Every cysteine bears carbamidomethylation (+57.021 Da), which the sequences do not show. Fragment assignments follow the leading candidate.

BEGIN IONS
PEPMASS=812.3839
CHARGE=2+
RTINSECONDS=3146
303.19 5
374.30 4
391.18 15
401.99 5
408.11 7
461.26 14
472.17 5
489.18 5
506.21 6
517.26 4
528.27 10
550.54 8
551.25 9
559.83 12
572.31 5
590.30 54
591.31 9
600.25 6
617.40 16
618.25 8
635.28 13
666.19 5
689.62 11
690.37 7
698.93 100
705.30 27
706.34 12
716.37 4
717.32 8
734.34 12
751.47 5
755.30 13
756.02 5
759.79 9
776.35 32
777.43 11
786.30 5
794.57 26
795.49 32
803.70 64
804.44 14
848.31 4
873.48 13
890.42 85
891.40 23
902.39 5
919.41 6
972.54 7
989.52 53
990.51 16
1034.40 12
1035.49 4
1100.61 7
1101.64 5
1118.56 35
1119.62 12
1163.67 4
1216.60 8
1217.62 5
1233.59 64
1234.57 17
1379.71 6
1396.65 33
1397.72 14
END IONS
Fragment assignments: [(303.19, "y2"), (461.26, "y4"), (590.30, "y5"), (705.30, "y6"), (776.35, "y7"), (890.42, "y8"), (989.52, "y9"), (1118.56, "y10"), (559.83, "y10++"), (1233.59, "y11"), (617.40, "y11++"), (1396.65, "y12"), (698.93, "y12++"), (755.30, "y13++"), (391.18, "b3"), (506.21, "b4"), (635.28, "b5"), (734.34, "b6"), (848.31, "b7"), (919.41, "b8"), (1034.40, "b9"), (1163.67, "b10"), (572.31, "y5-H2O"), (873.48, "y8-NH3"), (972.54, "y9-NH3"), (1100.61, "y10-H2O"), (1216.60, "y11-NH3"), (1379.71, "y12-NH3"), (489.18, "b4-NH3"), (716.37, "b6-H2O"), (717.32, "b6-NH3"), (902.39, "b8-NH3"), (803.70, "precursor-H2O++"), (591.31, "y5 M+1"), (777.43, "y7 M+1"), (891.40, "y8 M+1"), (990.51, "y9 M+1"), (1035.49, "b9 M+1"), (1101.64, "y10-H2O M+1"), (1119.62, "y10 M+1"), (1217.62, "y11-NH3 M+1"), (1234.57, "y11 M+1"), (1397.72, "y12 M+1")]
Match: NLYDEVNADESAKR
Certainty: almost certain, 99%
Modifications: none | Formula: C67H106N20O27 | Monoisotopic mass: 1622.7536 Da | Intensity explained: 82% | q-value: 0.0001

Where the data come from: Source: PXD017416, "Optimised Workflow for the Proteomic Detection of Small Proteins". The origin of the sample is Bacillus subtilis subsp. subtilis str. 168. The sample: strain: 168 trp+; material: cells; extract: trypsin digest; method: LTQ Orbitrap Elite, CID. Protease for the digest: trypsin. Fragmentation was done with CID. The fragment scans are low resolution (about ±0.5 m/z).